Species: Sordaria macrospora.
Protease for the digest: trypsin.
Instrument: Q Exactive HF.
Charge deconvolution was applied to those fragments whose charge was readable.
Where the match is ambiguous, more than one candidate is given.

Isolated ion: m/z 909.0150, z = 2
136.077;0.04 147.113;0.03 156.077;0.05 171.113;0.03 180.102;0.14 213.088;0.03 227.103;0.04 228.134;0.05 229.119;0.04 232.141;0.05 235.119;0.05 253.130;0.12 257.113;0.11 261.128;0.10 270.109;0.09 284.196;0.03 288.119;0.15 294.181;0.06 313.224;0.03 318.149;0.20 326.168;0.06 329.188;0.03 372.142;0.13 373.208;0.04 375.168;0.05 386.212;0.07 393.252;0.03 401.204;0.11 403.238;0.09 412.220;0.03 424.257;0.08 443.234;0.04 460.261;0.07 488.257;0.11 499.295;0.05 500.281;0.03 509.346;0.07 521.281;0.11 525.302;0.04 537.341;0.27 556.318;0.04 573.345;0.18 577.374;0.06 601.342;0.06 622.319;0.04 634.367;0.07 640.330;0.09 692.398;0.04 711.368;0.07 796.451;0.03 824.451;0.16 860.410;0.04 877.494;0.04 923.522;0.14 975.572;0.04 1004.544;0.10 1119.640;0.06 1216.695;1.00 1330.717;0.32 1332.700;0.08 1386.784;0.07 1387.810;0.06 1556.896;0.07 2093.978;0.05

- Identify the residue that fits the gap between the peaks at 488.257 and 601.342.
  gap=113.085; residue=leucine or isoleucine (L/I); residue mass=113.084

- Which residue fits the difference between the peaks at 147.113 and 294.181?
  Spacing 147.068 -> phenylalanine (F), residue mass 147.068.

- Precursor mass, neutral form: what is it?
  Take the m/z, subtract 1.00728, multiply what remains by 2, and you get 1816.015 Da.

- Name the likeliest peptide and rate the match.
    LM[Oxidation]GLGLPGSGLLDAIVFK	firm

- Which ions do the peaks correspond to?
  147.113 = y1, 228.134 = int(GLG), 261.128 = b2, 284.196 = int(LGL), 294.181 = y2, 318.149 = b3, 375.168 = int(M[Oxidation]GLG), 393.252 = y3, 412.220 = int(PGSGL), 424.257 = b5-CH4SO, 460.261 = a5, 488.257 = b5, 525.302 = int(PGSGLL), 537.341 = b6-CH4SO, 573.345 = a6, 577.374 = y5, 601.342 = b6, 692.398 = y6, 975.572 = y9, 1119.640 = y11, 1216.695 = y12, 1386.784 = y14, 1556.896 = y16

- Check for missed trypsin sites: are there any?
  No, none.

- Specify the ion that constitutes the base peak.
  At m/z 1216.695: y12, corresponding to the last 12 residues (PGSGLLDAIVFK), charge 1+.